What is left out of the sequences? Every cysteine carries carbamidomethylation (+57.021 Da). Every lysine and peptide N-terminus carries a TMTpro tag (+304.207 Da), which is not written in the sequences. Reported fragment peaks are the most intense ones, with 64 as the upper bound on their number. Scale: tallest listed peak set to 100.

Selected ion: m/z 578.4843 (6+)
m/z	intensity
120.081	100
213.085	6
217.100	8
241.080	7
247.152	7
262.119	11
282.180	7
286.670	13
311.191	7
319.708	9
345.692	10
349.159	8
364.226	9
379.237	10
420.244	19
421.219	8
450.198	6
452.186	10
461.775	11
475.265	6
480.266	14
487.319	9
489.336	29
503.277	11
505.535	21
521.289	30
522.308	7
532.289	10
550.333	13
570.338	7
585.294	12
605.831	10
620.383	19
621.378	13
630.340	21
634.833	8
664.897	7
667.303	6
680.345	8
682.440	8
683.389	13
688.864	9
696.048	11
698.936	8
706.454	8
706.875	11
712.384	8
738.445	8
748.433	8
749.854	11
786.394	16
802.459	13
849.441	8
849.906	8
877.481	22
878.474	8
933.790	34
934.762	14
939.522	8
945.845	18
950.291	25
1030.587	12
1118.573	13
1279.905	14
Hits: {"DTPALFNFTTQELSSNPPLATILIPPHAR": "60%", "another sequence or form": "40%"}
Observed mass: 3464.862 Da
Annotation: 480.266 is y(4), 420.244 is b(1), 521.289 is b(2), 802.459 is b(5), 503.277 is b(2)-H2O, 282.180 is int PAL, 379.237 is int PPLA, 120.081 is F immonium

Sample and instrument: Biological source: Homo sapiens. Sample conditions: run type: fraction series; material: spinal cord tissue; extract: high-pH reversed-phase peptide fraction; fraction: 25. Proteins were cut into peptides with trypsin. Acquired on Orbitrap Astral with HCD.